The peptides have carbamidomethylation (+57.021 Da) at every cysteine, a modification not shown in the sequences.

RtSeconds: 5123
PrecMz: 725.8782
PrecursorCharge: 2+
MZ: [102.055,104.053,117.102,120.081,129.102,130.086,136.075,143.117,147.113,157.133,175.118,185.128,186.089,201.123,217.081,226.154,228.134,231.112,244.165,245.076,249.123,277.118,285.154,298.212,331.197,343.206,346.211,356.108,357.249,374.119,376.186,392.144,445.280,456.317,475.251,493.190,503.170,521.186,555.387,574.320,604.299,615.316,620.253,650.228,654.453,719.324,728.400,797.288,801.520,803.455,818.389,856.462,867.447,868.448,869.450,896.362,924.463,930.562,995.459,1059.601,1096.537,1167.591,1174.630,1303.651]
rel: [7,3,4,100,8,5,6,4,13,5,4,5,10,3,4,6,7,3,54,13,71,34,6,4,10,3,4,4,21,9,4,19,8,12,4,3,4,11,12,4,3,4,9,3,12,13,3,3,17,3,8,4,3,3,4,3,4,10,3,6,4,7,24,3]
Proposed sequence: FEDEEFVVVLPK
Assignment confidence: 0.99
Molecular formula: C69H103N13O21
Theoretical neutral mass: 1449.7391 Da
Cleavages seen: 10 of 11
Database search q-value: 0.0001
Observed mass: 1449.742 Da
Peak labels:
102.055,imm. E
120.081,imm. F
129.102,y1-H2O
130.086,y1-NH3
147.113,y1
217.081,internal ED-CO
226.154,y2-H2O
244.165,y2
245.076,internal ED
249.123,a2
277.118,b2
298.212,internal VVV
346.211,internal FVV
356.108,internal EDE-H2O
357.249,y3
374.119,internal EDE
376.186,internal EFV
392.144,b3
445.280,internal FVVV
456.317,y4
475.251,internal EFVV
493.190,a4
521.186,b4
555.387,y5
650.228,b5
654.453,y6
801.520,y7
896.362,b7
930.562,y8
1059.601,y9
1174.630,y10

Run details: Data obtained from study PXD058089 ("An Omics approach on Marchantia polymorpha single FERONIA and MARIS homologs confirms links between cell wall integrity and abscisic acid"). Taxonomy: Marchantia polymorpha. Recorded for this sample: run type: fraction series; material: thallus with rhizoids; pooled conditions: Tak-1, Tak-2, Mpfer-1, Mpmri-1; extract: strong cation exchange fractionation; fraction: SCX fraction 5. The peptides result from digestion with trypsin. Instrument: Q Exactive Plus (fragmentation by HCD).